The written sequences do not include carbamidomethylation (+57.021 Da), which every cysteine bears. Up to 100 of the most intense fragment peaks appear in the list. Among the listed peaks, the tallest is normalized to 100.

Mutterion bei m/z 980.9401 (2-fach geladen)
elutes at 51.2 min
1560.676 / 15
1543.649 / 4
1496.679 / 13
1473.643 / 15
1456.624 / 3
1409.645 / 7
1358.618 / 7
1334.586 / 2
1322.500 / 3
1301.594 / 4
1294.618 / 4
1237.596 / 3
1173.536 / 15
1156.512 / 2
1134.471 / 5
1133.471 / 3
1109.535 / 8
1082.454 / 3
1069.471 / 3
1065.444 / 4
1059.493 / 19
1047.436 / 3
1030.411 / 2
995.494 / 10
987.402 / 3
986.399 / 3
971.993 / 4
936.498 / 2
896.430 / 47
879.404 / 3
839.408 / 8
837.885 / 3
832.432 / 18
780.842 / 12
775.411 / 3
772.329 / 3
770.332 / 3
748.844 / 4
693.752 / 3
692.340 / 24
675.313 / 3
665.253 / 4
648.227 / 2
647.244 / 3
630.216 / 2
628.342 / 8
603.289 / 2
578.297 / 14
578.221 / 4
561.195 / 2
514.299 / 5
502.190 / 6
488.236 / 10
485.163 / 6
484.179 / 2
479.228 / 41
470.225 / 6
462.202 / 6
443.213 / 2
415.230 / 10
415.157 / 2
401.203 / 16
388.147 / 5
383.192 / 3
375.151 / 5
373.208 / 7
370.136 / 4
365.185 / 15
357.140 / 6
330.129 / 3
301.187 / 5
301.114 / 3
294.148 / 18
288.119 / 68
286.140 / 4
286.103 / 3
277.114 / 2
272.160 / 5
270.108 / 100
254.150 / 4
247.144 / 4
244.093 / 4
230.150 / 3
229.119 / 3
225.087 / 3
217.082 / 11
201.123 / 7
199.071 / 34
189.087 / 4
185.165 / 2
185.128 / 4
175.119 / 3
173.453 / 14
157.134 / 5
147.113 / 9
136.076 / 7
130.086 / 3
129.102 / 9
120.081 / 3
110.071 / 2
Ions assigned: y1 +K (147.113); y2 +M[Oxidation] (294.148); y3 +A (365.185); y4 +N (479.228); y5 +V (578.297); y6 +N (692.340); y7 +F (839.408); y8 +G (896.430); y9 +Y (1059.493); y10 +N (1173.536); y11 +Q (1301.594); y12 +G (1358.618); y13 +N[Deamidated] (1473.643); y14 +S (1560.676); y14^2 (780.842); b2 +DT (217.082); b3 +A (288.119); b4 +L (401.203); b5 +S (488.236); b10 (1065.444); y1-18 (129.102); y1-17 (130.086); y2-64 (230.150); y3-64 (301.187); y4-64 (415.230); y4-17 (462.202); y5-64 (514.299); y6-64 (628.342); y6-17 (675.313); y7-64 (775.411); y8-64 (832.432); y8-17 (879.404); y9-64 (995.494); y10-64 (1109.535); y10-17 (1156.512); y11-64 (1237.596); y12-64 (1294.618); y13-64 (1409.645); y13-17 (1456.624); y14-64 (1496.679); y14-17 (1543.649); y14-64^2 (748.844); y14-17^2 (772.329); b2-18 (199.071); b3-18 (270.108); b4-18 (383.192); b5-18 (470.225); b8-18 (770.332); b10-18 (1047.436); a2 (189.087); a4 (373.208); int AL-28 (157.134); int AL (185.128); int LS (201.123); int ALS-18 (254.150); int ALS (272.160); int N[Deamidated]GQ (301.114); int SN[Deamidated]GQ (388.147); int N[Deamidated]GQN (415.157); Imm-F (120.081); Imm-Y (136.076)
Sequence: DTALSN[Deamidated]GQNYGFNVNAM[Oxidation]K, 99%
Modifications: deamidation on N6 and oxidation on M17
Elemental formula: C82H125N23O31S
Calculated mass: 1959.8633 Da
Precursor error: +1.2 ppm
Protein match: L-proline glycine betaine binding ABC transporter protein ProX (proX, A0AA86AIF1)
Position in protein: 246-263

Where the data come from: The study's record names Sulfurospirillum multivorans and Sulfurospirillum cavolei NBRC 109482. Conditions of this sample: material: cells; extract: crude extract, short SDS gel cleanup. The peptides result from digestion with trypsin. Instrument and fragmentation method: Orbitrap Fusion, HCD.